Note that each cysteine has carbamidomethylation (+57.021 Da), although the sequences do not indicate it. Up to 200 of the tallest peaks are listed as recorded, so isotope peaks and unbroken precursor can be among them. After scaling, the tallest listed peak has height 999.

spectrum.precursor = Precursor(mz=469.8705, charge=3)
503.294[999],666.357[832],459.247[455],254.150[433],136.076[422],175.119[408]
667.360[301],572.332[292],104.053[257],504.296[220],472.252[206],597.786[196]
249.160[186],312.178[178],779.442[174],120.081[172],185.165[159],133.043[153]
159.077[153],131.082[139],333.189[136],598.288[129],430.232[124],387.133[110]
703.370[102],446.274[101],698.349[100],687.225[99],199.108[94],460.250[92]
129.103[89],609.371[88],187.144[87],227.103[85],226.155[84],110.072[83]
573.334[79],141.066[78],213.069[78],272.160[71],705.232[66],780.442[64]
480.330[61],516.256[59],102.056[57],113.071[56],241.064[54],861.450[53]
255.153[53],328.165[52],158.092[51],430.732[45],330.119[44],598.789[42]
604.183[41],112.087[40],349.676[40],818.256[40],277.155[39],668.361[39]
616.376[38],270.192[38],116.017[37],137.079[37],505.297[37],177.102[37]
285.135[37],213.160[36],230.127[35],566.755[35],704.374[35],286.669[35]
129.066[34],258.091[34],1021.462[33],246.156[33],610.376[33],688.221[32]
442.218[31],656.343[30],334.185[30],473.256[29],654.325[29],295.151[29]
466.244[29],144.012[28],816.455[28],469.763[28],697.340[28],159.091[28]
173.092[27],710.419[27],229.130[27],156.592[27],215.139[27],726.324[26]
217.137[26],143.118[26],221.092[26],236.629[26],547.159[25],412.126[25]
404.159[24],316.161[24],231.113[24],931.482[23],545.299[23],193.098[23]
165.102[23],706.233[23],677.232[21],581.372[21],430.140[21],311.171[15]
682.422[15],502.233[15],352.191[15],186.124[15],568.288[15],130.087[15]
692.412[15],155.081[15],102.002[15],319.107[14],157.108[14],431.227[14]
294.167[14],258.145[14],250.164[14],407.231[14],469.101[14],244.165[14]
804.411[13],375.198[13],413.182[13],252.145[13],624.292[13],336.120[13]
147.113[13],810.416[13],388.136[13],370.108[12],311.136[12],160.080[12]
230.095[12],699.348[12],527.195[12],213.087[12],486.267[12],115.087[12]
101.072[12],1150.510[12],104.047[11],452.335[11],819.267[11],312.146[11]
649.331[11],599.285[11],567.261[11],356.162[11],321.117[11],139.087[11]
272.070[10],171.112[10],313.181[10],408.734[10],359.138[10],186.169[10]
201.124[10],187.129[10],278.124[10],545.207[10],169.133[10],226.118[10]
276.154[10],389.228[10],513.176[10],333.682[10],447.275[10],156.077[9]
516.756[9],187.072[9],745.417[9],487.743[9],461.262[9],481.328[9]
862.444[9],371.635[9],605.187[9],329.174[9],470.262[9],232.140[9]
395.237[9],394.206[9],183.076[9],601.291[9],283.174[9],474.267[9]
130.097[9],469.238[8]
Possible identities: {"CPECGTMLFHR": 0.99}
Mods: only the fixed ones
Calculated mass: 1406.5893 Da
Explained intensity: 29%
Cleavages seen: 10 of 10
Protein match: Acetyl-coenzyme A carboxylase carboxyl transferase subunit beta (accD, A1B3I5)
Residues: 29-39
Protein's organism: Paracoccus denitrificans
Neutral mass: 1406.590 Da
Stretches of unproven order: none
Peak identities: y3+ (459.247), y1+ (175.119), y4+ (572.332), imm M (104.053), y2+ (312.178), imm F (120.081), a1+ (133.043), b3+ (387.133), y5+ (703.370), b6-H2O+ (687.225), y3+ iso1 (460.250), imm H (110.072), y4+ iso1 (573.334), b6+ (705.232), imm E (102.056), y7+ (861.450), y1-NH3+ (158.092), b5+ (604.183), imm R-NH3 (112.087), b7-H2O+ (818.256), y3++ (230.127), y9-H2O++ (566.755), y5+ iso1 (704.374), y4++ (286.669), b2+ (258.091), y8+ (1021.462), y3-NH3+ (442.218), y2-NH3+ (295.151), y2++ (156.592), b4+ (547.159), b6+ iso1 (706.233), y8-H2O++ (502.233), y5++ (352.191), CGT internal (319.107), y1-H2O+ (157.108), y7++ (431.227), y2-H2O+ (294.167), y6+ (804.411), y10++ (624.292), b3+ iso1 (388.136), a2+ (230.095), y9+ (1150.510), b7-H2O+ iso1 (819.267), y9-H2O++ iso1 (567.261), y2+ iso1 (313.181), a3+ (359.138), b5+ iso1 (605.187)
Looks chimeric with: GTLYGLSAR (2+, m/z 469.26): b2+ (159.077), y2+ (246.156), b3+ (272.160), y3+ (333.189), y4+ (446.274), y5+ (503.294), y6+ (666.357), y7+ (779.442)

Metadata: This one is from Paracoccus denitrificans PD1222. Conditions of this sample: strain: PD1222; material: cells; time: mid-exponential phase; extract: SDS lysate, tryptic peptides (SP3). The digesting enzyme was trypsin. Measured on Q Exactive.